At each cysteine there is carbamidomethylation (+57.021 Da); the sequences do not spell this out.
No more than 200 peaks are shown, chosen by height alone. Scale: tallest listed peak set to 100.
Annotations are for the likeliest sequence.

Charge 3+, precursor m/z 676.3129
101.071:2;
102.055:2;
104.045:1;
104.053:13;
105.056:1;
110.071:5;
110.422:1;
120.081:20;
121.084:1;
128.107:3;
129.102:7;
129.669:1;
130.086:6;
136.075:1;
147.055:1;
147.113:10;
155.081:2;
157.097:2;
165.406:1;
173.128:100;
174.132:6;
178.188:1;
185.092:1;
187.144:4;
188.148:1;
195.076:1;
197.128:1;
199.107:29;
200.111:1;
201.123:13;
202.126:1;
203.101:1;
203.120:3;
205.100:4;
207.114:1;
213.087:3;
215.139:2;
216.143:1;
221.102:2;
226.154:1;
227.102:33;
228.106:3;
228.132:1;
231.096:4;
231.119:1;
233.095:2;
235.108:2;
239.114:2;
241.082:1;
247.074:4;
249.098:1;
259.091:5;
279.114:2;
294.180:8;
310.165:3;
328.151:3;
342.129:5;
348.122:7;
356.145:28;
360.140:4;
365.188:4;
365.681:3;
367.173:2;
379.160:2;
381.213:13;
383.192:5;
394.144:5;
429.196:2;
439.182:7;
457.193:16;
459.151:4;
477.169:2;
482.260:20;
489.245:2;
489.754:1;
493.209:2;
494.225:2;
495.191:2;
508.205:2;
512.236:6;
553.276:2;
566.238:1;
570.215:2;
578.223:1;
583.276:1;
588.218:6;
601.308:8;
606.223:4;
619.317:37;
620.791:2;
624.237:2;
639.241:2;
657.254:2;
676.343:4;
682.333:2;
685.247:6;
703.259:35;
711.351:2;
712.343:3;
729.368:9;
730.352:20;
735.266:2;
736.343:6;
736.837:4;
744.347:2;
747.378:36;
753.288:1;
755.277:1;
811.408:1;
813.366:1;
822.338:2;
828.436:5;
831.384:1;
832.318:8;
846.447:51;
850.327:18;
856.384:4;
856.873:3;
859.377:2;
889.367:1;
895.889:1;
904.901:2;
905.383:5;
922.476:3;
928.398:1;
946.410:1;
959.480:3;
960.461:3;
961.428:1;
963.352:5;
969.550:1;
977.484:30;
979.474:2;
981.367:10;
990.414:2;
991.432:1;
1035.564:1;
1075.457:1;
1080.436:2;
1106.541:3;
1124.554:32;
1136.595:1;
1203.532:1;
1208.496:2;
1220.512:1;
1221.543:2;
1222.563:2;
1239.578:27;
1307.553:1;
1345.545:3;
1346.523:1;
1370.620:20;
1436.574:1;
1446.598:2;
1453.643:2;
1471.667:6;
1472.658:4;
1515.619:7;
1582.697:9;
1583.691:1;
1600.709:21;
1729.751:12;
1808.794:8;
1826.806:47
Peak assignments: 147.113 = y1, 294.180 = y2, 381.213 = y3, 482.260 = y4, 619.317 = y5, 310.165 = y5 2+, 747.378 = y6, 846.447 = y7, 977.484 = y8, 489.245 = y8 2+, 1124.554 = y9, 1239.578 = y10, 1370.620 = y11, 1471.667 = y12, 736.343 = y12 2+, 1600.709 = y13, 1729.751 = y14, 1826.806 = y15, 201.123 = b2, 129.102 = y1-H2O, 130.086 = y1-NH3, 601.308 = y5-H2O, 729.368 = y6-H2O, 730.352 = y6-NH3, 365.188 = y6-H2O 2+, 365.681 = y6-NH3 2+, 828.436 = y7-H2O, 959.480 = y8-H2O, 960.461 = y8-NH3, 1106.541 = y9-H2O, 1222.563 = y10-NH3, 1582.697 = y13-H2O, 856.873 = y14-NH3 2+, 1808.794 = y15-H2O, 904.901 = y15-H2O 2+, 173.128 = a2, 199.107 = PE-CO internal, 203.101 = ET-CO internal, 205.100 = TM-CO internal, 207.114 = SF-CO internal, 213.087 = ET-H2O internal, 221.102 = HT-H2O internal, 227.102 = PE internal, 228.132 = VQ internal, 231.096 = ET internal, 233.095 = TM internal, 235.108 = SF internal, 239.114 = HT internal, 241.082 = EE-H2O internal, 247.074 = MD internal, 259.091 = EE internal, 279.114 = FM internal, 342.129 = EET-H2O internal, 348.122 = TMD internal, 356.145 = PEE internal, 360.140 = EET internal, 367.173 = QHT internal, 394.144 = MDF internal, 457.193 = PEET internal, 493.209 = DFMV internal, 495.191 = TMDF internal, 703.259 = PEETMD internal, 101.071 = imm(Q), 102.055 = imm(E), 104.053 = imm(M), 110.071 = imm(H), 120.081 = imm(F), 105.056 = imm(M) isotope, 121.084 = imm(F) isotope, 174.132 = a2 isotope, 200.111 = PE-CO internal isotope, 202.126 = b2 isotope, 228.106 = PE internal isotope, 1583.691 = y13-H2O isotope
Best match: SLPEETMDFMVQHTSFK
Estimated confidence: high
Close rivals: n/a
Mods: none
Chemical formula: C89H135N21O29S2
Calculated monoisotopic mass: 2025.9176 Da
Precursor mass error: -0.4 ppm
Bonds covered: 15 of 16
Observed mass: 2025.917 Da

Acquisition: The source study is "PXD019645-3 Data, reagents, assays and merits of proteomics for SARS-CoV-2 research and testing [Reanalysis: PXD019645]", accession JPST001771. Conditions of this sample: material: cells. Enzymatic digestion was performed using trypsin. MS instrument: Orbitrap Fusion Lumos.